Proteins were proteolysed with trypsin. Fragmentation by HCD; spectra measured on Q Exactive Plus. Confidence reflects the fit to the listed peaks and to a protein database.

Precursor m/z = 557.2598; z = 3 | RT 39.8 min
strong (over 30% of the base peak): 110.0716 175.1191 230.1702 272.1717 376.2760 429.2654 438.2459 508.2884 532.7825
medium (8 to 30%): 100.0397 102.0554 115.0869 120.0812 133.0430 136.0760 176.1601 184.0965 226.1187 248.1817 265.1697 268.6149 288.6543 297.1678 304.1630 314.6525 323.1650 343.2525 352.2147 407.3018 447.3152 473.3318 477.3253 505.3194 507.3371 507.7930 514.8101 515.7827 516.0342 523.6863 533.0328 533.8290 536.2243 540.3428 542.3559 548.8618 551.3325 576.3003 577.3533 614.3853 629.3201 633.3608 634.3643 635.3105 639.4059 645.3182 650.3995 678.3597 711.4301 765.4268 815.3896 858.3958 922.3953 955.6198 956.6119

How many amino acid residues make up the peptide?
Its length is 12 residues.

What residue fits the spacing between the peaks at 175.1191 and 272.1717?
The peaks are 97.0526 apart, matching proline (P) with residue mass 97.0528.

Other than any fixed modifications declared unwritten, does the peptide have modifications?
Yes, specifically a TMT 6/10/11-plex tag on the N-terminus, oxidation on M3, carbamidomethylation on C4 and phosphorylation on S10.

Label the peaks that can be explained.
230.1702	tag ion
438.2459	y4-H3PO4
429.2654	b2
272.1717	y2
175.1191	y1
765.4268	y7-H3PO4
576.3003	b3
922.3953	b6
650.3995	y6-H3PO4
133.0430	imm C(cam)
551.3325	y5-H3PO4
858.3958	b6-CH4SO
536.2243	y4
268.6149	y4^2

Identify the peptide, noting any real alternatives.
(tmt)-AQM(ox)C(cam)ADVLPS(ph)PR (99%)

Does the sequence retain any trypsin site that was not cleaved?
There are none.